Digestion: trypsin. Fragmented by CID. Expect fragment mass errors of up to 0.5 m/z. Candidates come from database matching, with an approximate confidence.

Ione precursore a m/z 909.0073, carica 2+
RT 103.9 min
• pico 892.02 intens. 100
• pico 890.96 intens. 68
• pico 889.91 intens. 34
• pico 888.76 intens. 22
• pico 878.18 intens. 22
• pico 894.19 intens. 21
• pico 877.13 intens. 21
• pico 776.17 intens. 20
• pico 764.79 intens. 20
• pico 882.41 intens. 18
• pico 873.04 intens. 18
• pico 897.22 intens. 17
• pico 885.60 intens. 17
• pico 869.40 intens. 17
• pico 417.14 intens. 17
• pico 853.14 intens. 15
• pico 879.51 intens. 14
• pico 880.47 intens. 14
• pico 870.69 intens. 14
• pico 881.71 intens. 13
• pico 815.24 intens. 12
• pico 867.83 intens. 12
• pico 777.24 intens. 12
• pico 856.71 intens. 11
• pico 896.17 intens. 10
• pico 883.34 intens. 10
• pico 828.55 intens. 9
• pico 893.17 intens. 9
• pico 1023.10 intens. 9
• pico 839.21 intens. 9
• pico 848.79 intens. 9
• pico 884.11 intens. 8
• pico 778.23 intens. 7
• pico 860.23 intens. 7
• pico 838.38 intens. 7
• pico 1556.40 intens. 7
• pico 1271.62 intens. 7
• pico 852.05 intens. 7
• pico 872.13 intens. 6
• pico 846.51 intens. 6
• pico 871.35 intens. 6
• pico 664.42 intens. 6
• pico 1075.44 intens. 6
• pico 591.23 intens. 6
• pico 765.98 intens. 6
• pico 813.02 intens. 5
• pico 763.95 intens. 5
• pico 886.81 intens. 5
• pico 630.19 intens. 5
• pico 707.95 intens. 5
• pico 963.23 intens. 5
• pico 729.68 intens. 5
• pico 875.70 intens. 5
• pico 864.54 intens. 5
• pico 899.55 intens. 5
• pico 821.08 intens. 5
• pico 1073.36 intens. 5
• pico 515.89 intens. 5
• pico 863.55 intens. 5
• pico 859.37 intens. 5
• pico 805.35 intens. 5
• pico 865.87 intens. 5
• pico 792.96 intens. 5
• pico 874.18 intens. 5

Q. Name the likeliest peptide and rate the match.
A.
* STTPEEVLAIFLVELR: almost certain

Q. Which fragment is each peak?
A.
y3: 417.14
y6: 776.17
y7: 889.91
y13++: 764.79
y14++: 815.24
y7-H2O: 871.35
b8-H2O: 839.21
y6 M+1: 777.24

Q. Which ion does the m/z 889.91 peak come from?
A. m/z 889.91 is identified as y7, representing the last 7 residues (IFLVELR), charge 1+.

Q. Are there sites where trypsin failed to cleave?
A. Zero.